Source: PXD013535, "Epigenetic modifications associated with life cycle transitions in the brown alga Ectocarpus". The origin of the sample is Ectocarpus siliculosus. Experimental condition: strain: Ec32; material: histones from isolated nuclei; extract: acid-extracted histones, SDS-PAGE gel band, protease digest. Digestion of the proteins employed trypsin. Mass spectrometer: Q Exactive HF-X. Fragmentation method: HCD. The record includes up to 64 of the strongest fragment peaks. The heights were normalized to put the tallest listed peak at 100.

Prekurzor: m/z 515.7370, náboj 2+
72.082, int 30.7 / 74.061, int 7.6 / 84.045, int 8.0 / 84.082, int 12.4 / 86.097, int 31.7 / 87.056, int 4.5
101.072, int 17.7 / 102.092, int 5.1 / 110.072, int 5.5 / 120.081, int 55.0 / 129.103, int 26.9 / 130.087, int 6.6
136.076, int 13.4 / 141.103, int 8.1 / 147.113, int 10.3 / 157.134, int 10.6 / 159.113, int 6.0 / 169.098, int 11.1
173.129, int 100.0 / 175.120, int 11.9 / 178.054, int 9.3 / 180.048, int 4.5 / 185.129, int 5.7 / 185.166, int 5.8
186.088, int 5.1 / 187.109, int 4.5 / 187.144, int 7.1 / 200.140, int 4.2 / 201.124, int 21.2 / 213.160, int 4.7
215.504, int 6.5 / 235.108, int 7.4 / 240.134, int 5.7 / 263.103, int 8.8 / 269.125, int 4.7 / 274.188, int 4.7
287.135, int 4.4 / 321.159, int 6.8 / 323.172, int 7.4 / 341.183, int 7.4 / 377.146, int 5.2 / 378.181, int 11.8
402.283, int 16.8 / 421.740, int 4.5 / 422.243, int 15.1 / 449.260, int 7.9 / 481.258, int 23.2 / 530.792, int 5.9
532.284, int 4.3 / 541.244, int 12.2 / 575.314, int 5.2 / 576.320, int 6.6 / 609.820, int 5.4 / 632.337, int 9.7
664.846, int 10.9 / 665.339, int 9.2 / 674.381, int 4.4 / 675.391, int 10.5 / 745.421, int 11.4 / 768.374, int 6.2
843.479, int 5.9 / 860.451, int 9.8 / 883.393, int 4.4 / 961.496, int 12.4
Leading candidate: FDNLYGC(+71.04)K, probability 0.75
Neutral mass: 1029.459 Da
Assignments: 120.081 -> F immonium; 86.097 -> L/I immonium; 129.103 -> y1-H2O; 136.076 -> Y immonium; 84.082 -> K-NH3 immonium; 541.244 -> y4; 378.181 -> y3; 147.113 -> y1; 263.103 -> b2; 235.108 -> a2; 321.159 -> y2; 130.087 -> y1-NH3; 768.374 -> y6; 377.146 -> b3; 87.056 -> N immonium; 883.393 -> y7